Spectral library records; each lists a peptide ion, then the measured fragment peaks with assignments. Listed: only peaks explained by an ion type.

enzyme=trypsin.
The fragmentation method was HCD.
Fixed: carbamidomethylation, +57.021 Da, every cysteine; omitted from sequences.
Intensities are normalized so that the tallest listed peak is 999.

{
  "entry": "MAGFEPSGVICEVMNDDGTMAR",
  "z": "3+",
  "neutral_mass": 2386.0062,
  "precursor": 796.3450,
  "ions": [[1511.6270, 57, "y13"], [1398.5419, 179, "y12"], [1377.6147, 68, "b13"], [1278.5465, 219, "b12"], [1238.5121, 172, "y11"], [1221.4908, 75, "y11-17"], [1149.5083, 61, "b11"], [1109.4697, 281, "y10"], [1010.4015, 999, "y9"], [993.3763, 117, "y9-17"], [989.4741, 261, "b10"], [879.3614, 819, "y8"], [876.3905, 449, "b9"], [862.3361, 92, "y8-17"], [858.3795, 76, "b9-18"], [777.3226, 134, "b8"], [765.3184, 350, "y7"], [650.2918, 337, "y6"], [536.2162, 128, "b5"], [535.2648, 387, "y5"], [454.2654, 106, "int(PSGVI)"], [403.1641, 79, "int(ICE)"], [389.1483, 95, "int(CEV)"], [377.1958, 80, "y3"], [341.1815, 131, "int(PSGV)"], [290.0800, 181, "int(CE)"], [274.1201, 84, "int(IC)"], [260.1058, 79, "b3"], [246.1554, 91, "y2"], [203.0843, 65, "b2"], [175.1185, 125, "y1"], [175.0895, 66, "a2"]]
}
Confidence: 0.99

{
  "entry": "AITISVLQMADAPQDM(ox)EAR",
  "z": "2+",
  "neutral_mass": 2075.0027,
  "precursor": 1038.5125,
  "ions": [[1677.7522, 251, "y15"], [1613.7532, 143, "y15-64"], [1590.7203, 124, "y14"], [1491.6526, 571, "y13"], [1427.6543, 361, "y13-64"], [1378.5692, 498, "y12"], [1361.5444, 179, "y12-17"], [1314.5706, 266, "y12-64"], [1250.5107, 646, "y11"], [1186.5131, 340, "y11-64"], [1119.4712, 651, "y10"], [1055.4738, 322, "y10-64"], [1048.4344, 501, "y9"], [984.4357, 219, "y9-64"], [933.4080, 715, "y8"], [869.4101, 365, "y8-64"], [862.3710, 999, "y7"], [798.3731, 400, "y7-64"], [585.3597, 155, "b6"], [567.3491, 340, "b6-18"], [522.2334, 164, "y4"], [468.2809, 159, "b5-18"], [381.2490, 157, "b4-18"], [286.1756, 289, "b3"], [268.1651, 225, "b3-18"]]
}
Confidence: 0.99